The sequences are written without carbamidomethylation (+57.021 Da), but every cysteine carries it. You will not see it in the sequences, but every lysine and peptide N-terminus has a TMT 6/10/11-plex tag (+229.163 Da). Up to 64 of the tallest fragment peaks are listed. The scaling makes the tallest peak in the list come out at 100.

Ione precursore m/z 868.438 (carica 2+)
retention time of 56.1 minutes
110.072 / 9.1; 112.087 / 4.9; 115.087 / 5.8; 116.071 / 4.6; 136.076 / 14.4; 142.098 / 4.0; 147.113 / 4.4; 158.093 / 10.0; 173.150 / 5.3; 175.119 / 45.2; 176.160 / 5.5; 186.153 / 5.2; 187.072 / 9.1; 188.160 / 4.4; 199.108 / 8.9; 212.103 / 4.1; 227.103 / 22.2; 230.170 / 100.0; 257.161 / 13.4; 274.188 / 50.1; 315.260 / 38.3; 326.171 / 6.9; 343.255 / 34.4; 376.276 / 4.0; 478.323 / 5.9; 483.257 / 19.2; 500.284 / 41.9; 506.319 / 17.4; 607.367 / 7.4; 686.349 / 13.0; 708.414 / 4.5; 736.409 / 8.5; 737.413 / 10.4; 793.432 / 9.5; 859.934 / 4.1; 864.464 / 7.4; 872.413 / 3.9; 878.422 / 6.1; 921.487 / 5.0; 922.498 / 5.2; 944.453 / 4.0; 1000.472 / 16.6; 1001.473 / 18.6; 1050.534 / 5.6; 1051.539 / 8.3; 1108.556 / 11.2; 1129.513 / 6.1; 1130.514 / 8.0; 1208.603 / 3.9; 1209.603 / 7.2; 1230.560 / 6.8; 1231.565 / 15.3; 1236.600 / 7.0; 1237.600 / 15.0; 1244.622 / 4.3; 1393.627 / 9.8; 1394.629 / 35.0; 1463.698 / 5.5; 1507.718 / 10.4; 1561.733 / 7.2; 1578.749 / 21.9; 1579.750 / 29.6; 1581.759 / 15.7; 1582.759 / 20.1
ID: IYTEGAGEGEPEVR - 99%
Elemental formula: C72[13C]4H119N18[15N]O27; Matched intensity: 68%; Cleavages seen: 11 of 13; Protein match: Filamin-A (cher, Q9VEN1); Protein positions: 478-491; Organism: Drosophila melanogaster; Neutral mass: 1734.861 Da; Stretches of unproven order: G9-E10, P11-E12
Fragment assignments:
112.087  imm R-NH3
136.076  imm Y
158.093  y1-NH3
175.119  y1
187.072  int. EG
199.108  int. EP-CO
227.103  int. EP
230.170  tag ion
257.161  y2-NH3
274.188  y2
315.260  a1
326.171  int. PEV
343.255  b1
478.323  a2
483.257  y4-NH3
500.284  y4
506.319  b2
607.367  b3
686.349  y6
708.414  a4
736.409  b4
793.432  b5
859.934  precursor-NH3++
864.464  b6
872.413  y8
921.487  b7
922.498  b7 13C
1000.472  y10
1001.473  y10 13C
1050.534  b8
1129.513  y11
1130.514  y11 13C
1208.603  a10
1230.560  y12
1236.600  b10
1393.627  y13

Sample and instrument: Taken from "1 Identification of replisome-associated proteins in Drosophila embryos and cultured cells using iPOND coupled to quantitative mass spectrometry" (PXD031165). The sample under study is from Drosophila melanogaster. Sample details: extract: iPOND streptavidin pull-down of EdU-labelled nascent chromatin; multiplexed conditions: EdU pulse and thymidine chase replicates. The sample was digested using trypsin. For these spectra the fragmentation method was HCD.